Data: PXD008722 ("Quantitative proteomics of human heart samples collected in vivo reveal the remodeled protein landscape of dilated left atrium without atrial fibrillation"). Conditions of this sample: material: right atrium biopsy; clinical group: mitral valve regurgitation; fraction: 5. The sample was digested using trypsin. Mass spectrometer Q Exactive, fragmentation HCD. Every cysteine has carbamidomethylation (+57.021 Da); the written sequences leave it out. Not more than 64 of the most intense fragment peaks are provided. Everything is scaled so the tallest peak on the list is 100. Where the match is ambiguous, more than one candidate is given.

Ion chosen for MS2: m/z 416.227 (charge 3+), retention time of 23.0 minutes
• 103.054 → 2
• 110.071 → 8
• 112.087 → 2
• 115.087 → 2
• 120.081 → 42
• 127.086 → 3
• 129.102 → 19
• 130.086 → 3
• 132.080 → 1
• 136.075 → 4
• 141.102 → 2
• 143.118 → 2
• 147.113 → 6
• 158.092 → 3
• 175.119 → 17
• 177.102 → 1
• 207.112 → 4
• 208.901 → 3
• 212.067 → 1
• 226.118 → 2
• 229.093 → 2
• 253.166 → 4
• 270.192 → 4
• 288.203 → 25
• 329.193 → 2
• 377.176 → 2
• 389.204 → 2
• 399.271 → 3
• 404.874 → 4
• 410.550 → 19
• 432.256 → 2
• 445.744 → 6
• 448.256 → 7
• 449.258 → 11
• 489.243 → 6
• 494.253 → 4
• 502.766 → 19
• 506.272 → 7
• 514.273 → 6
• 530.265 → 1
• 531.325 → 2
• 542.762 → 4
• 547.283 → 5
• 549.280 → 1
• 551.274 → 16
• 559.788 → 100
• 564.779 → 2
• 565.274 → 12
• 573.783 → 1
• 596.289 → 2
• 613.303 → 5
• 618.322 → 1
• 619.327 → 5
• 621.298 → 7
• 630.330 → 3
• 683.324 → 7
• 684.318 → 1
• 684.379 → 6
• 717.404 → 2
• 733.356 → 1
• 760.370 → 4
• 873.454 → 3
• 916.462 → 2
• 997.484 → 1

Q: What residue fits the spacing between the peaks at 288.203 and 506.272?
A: The difference is 218.069, which corresponds to tryptophan (W) with dioxidation, residue mass 218.069.

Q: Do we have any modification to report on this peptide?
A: Yes. Modification list: dioxidation on W7.

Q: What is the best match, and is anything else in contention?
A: KNNLRDW(+31.99)LR, probability 90%

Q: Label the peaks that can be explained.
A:
- 175.119: y1
- 288.203: y2
- 506.272: y3
- 621.298: y4
- 389.204: y5²⁺
- 445.744: y6²⁺
- 502.766: y7²⁺
- 559.788: y8²⁺
- 158.092: y1-NH3
- 270.192: y2-H2O
- 489.243: y3-NH3
- 760.370: y5-NH3
- 873.454: y6-NH3
- 494.253: y7-NH3²⁺
- 551.274: y8-NH3²⁺
- 226.118: b2-NH3
- 329.193: a3
- 410.550: precursor-NH3³⁺
- 229.093: int. NN
- 112.087: Imm-R-NH3

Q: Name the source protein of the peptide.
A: Large ribosomal subunit protein eL22 (RPL22, P35268), residues 93 to 101; it is shared, with other genes numbering 1.

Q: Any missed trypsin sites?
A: 2 (after K1 and R5).

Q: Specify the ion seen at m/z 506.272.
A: Peak at m/z 506.272, assigned y3: the last 3 residues (WLR), charge 1+.